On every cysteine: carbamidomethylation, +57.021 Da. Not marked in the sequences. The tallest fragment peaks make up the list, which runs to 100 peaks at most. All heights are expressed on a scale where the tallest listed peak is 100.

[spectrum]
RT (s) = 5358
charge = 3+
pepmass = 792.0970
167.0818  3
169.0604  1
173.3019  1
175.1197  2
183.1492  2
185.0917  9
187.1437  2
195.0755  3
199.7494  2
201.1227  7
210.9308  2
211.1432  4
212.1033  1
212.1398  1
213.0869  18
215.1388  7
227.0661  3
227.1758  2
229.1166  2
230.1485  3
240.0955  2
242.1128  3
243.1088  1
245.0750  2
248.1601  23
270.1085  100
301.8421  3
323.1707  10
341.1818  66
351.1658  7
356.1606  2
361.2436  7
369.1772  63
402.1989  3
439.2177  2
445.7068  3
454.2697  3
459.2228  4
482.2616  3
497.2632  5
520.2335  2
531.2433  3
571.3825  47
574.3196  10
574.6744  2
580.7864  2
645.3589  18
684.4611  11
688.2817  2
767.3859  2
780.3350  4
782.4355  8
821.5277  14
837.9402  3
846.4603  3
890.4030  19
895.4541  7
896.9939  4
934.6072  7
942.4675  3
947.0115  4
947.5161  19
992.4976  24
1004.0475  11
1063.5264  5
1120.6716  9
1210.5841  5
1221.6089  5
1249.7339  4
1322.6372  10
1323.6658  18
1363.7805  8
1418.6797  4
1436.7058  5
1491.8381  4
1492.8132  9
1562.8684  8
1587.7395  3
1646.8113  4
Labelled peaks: 248.16 (y2 +TK), 361.24 (y3 +I), 571.38 (y5 +PL), 684.46 (y6 +L), 821.53 (y7 +H), 934.61 (y8 +L), 1491.84 (y12), 1562.87 (y13 +A), 947.01 (y16^2+ +TTQ), 213.09 (b2 +[Delta:H(2)C(2)]-EG), 270.11 (b3 +G), 369.18 (b4 +V), 482.26 (b5 +I), 230.15 (y2-18), 195.08 (b2-18), 351.17 (b4-18), 942.47 (b17-17^2+), 185.09 (a2), 242.11 (a3), 341.18 (a4), 183.15 (internal LP-28), 187.14 (internal IT-28), 211.14 (internal LP), 215.14 (internal IT), 227.18 (internal LI), 243.11 (internal NQ), 402.20 (internal TTQA)
Ranking:
1) [Delta:H(2)C(2)]-EGGVITTQAENQWLHLPLITK (confidence 0.90)
Calculated monoisotopic mass: 2373.2692 Da | Precursor mass error: -0.0 ppm | Explained intensity: 59% | Bonds covered: 12 of 20 | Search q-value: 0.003 | Protein: PABS domain-containing protein (SMACR_06606, A0A8S8ZQ55) | Residues: 192-212 | Organism: Sordaria macrospora | Neutral mass: 2373.269 Da

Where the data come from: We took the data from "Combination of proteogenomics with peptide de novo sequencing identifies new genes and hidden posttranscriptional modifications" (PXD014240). The biological material was derived from Sordaria macrospora. Experimental condition: strain: R19027 (wild type); genotype: wild type; genome: PRJNA391581; material: mycelium; time: 7 days; medium: BMM liquid medium; method: trypsin digestion, pH 8. Protein digestion was performed with trypsin.